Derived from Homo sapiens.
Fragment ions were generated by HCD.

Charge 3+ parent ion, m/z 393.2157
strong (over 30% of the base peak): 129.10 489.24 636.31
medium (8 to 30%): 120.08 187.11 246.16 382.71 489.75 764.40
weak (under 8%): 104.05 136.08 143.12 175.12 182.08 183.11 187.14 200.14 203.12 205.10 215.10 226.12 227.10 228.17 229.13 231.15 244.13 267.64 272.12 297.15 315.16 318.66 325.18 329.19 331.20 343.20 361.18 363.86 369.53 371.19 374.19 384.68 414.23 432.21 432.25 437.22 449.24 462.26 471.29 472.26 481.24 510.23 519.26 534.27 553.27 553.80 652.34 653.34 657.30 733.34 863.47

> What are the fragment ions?
imm(F) 120.08
y1 175.12
b2-NH3 183.11
internal DV-CO 187.11
b2 200.14
internal FG 205.10
internal DV 215.10
internal VK 228.17
y2-NH3 229.13
internal KD 244.13
y2 246.16
b3-H2O 297.15
b3 315.16
y6++ 318.66
internal KDV 343.20
y3 361.18
y10+++ 369.53
y7-NH3++ 374.19
y7++ 382.71
b4 414.23
internal KDVK 471.29
y9-NH3++ 481.24
y5 489.24
y9++ 489.75
y10++ 553.80
y6 636.31
y7 764.40
y8 863.47

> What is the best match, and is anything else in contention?
AKDVKFGADAR
Conf.: firm